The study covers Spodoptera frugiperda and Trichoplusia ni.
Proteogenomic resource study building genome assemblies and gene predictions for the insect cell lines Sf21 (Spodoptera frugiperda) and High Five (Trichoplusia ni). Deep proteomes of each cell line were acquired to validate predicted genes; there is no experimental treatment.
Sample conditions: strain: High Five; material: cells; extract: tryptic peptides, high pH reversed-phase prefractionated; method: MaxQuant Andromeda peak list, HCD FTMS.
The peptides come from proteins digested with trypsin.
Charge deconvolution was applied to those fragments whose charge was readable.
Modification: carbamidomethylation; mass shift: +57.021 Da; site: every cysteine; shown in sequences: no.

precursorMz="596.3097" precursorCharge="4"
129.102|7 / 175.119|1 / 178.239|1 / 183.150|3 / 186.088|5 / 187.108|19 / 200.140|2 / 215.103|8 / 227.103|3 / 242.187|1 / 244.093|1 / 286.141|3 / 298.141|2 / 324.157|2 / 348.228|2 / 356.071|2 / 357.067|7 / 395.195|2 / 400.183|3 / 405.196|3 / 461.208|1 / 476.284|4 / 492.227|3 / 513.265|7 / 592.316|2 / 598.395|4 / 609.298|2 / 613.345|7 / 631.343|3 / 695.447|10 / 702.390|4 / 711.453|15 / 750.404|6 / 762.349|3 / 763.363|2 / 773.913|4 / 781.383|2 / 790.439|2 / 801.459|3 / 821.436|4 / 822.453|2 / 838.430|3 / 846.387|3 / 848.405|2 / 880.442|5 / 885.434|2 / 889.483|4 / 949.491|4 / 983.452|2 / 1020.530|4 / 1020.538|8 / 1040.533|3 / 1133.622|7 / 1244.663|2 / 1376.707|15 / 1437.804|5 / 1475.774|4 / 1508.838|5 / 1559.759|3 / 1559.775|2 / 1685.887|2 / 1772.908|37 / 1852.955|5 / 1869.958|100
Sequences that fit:
* DVANLPPEAVDQLAQAHHTLSR, near certain
Modifications: none | Chemical formula: C102H164N32O34 | Cleavages seen: 18 of 21 | Taxon: Trichoplusia ni
Assigned peaks: 175.119 is y1, 476.284 is y4, 613.345 is y5, 750.404 is y6, 821.436 is y7, 949.491 is y8, 1020.530 is y9, 1133.622 is y10, 631.343 is y11++, 1376.707 is y12, 1475.774 is y13, 773.913 is y14++, 838.430 is y15++, 1772.908 is y16, 1869.958 is y17, 215.103 is b2, 286.141 is b3, 400.183 is b4, 513.265 is b5, 1244.663 is y11-NH3, 1852.955 is y17-NH3, 1040.533 is y19-NH3++, 592.316 is b6-H2O, 187.108 is a2, 186.088 is internal AN, 227.103 is internal PE, 244.093 is internal DQ, 298.141 is internal PEA, 324.157 is internal PPE, 395.195 is internal PPEA